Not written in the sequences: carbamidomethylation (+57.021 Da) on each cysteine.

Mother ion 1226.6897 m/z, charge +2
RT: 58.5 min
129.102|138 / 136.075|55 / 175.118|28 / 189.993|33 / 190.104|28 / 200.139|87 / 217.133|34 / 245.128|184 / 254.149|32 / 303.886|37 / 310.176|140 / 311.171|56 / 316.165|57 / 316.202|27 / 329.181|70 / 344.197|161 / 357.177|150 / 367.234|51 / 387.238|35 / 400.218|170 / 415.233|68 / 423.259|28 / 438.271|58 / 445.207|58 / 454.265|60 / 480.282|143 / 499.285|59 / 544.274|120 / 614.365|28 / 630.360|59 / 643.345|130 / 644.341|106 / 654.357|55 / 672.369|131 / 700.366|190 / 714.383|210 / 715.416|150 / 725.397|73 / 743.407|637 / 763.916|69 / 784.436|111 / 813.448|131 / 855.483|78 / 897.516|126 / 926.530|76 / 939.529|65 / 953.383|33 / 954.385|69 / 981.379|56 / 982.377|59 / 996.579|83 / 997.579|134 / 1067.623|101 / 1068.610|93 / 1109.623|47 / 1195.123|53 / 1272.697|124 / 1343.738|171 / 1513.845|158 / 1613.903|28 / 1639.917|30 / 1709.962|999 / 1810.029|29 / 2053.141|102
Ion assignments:
y2: 310.176
y3: 423.259
y4: 480.282
y5: 643.345
y6: 714.383
y7: 813.448
y8: 926.530
y9: 997.579
y10: 1068.610
y12: 1272.697
y13: 1343.738
y13^2: 672.369
y15: 1513.845
y17: 1709.962
y17^2: 855.483
y20: 2053.141
b2: 200.139
b3: 329.181
b4: 400.218
b6: 644.341
b7: 743.407
b9: 939.529
b11: 1109.623
b16^2: 763.916
b17: 1639.917
b19: 1810.029
y1-18: 129.102
b3-18: 311.171
b7-18: 725.397
a7: 715.416
internal PF-28: 217.133
internal PF: 245.128
internal PVG: 254.149
internal APF: 316.165
internal PFV: 344.197
internal PVGI: 367.234
internal APFV: 415.233
internal PVGIA: 438.271
internal EAPF: 445.207
imm. Y: 136.075
Interpretation: AKEAPFVPVGIAGFAAIVAYGLYK (99%)
PTMs: none; Molecular formula: C120H182N26O29; Theoretical neutral mass: 2451.3566 Da; Error: +3.4 ppm; Matched intensity: 77%; Protein match: HIG1 domain family member 1A, mitochondrial (HIGD1A, Q9Y241); Location: 24-47; Species: Homo sapiens; Observed mass: 2451.365 Da; Residues whose order the peaks leave open: A1-K2, P5-F6, P8-V9, G10-I11, G13-F14, Y23-K24

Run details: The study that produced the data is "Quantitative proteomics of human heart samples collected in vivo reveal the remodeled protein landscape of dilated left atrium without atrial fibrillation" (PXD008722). Sample origin: Homo sapiens. Sample details: material: right atrium biopsy; clinical group: mitral valve regurgitation; fraction: 7. The sample was digested using trypsin. The measurements used Q Exactive as the mass spectrometer and HCD for fragmentation.